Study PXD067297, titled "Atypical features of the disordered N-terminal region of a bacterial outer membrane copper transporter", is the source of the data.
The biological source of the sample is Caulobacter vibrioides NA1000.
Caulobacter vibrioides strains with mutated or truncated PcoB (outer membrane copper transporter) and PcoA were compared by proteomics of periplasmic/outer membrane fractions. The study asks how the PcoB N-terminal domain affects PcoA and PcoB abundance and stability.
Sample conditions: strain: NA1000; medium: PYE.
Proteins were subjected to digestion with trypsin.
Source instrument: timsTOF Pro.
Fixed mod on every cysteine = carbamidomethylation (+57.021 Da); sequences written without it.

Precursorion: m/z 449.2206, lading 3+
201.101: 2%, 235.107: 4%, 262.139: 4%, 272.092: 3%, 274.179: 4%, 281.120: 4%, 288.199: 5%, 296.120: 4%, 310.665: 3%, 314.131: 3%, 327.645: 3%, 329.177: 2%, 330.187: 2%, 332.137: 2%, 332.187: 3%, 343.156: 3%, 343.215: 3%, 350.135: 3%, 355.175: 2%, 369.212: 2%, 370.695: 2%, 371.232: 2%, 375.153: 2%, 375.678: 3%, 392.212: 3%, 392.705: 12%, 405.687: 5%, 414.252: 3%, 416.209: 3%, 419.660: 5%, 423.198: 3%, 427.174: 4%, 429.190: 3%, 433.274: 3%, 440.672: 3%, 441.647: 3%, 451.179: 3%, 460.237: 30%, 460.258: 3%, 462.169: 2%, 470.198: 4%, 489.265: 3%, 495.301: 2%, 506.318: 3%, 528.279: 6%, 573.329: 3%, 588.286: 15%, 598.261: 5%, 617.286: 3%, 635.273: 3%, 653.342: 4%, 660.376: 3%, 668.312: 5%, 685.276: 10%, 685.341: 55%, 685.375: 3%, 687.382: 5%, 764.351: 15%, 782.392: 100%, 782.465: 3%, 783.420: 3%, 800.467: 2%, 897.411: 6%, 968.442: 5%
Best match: ITYADPPHRFE
Reliability: 0.98
Alternatives: none in contention
Intensity explained: 46%; Protein: Cysteine desulfurase (CCNA_01936, A0A0H3CAQ0); Residues: 266-276; Species: Caulobacter vibrioides; Peptide ends: one end was not made by the enzyme; Order not fixed by the main ion series: I1-Y3, H8-E11
Matched peaks: y4 588.29, y5 685.34, y6 782.39, y7 897.41, y8 968.44, y5-NH3 668.31, int. YA 235.11, int. YAD 350.14, int. TYAD 451.18